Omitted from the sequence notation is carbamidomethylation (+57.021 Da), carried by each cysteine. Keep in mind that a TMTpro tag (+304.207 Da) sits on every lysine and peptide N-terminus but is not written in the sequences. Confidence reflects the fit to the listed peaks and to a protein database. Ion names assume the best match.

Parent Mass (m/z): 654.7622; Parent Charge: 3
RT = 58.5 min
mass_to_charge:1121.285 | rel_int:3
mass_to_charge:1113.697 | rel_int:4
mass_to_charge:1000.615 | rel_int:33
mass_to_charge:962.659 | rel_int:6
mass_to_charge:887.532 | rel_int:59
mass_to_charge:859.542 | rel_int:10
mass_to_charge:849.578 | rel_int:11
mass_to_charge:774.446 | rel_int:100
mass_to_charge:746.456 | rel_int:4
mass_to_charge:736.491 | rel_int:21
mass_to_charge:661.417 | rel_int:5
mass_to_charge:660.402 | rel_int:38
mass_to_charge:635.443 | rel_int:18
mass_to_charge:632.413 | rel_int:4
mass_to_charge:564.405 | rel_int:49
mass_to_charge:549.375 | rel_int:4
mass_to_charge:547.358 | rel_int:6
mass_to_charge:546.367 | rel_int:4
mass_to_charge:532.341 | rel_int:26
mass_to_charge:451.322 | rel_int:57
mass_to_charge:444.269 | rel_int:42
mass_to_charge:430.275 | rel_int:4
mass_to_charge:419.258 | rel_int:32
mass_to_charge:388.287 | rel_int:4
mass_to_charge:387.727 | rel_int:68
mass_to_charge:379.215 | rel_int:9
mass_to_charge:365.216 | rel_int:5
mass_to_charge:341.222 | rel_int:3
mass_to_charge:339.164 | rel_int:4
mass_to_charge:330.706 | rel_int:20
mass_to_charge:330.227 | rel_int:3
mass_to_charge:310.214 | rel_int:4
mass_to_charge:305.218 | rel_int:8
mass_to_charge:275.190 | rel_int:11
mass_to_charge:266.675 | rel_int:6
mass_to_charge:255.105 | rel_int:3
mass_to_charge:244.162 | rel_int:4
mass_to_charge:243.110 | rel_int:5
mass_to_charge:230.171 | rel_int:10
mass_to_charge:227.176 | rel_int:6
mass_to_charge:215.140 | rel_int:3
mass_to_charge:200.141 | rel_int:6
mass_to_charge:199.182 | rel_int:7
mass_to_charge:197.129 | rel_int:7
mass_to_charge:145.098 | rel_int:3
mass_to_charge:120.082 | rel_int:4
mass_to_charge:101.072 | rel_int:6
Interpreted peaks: immonium Q 101.07; internal-LT-H2O 197.13; internal-LL-CO 199.18; internal-LT 215.14; internal-LL 227.18; internal-QN 243.11; whole tag 305.22; internal-NLL 341.22; b1 419.26; y1 451.32; b2 532.34; y2 564.41; a3 632.41; y3 635.44; b3 660.40; y4 736.49; a4 746.46; b4 774.45; y5 849.58; b5 887.53; y6 962.66; b6 1000.62; b7 1113.70
Interpretation: NLQNLLILTAIK
Estimated confidence: confident, 99%
Competing matches: none close
Calculated mass: 1961.2534 Da
Error: +5.8 ppm
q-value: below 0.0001
Observed mass: 1961.265 Da
Residues the ladder does not order: none

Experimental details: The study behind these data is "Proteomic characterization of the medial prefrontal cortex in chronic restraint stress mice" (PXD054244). The sample was prepared from Mus musculus. Enzymatic digestion was performed using trypsin. The instrument in this experiment was Orbitrap Fusion Lumos.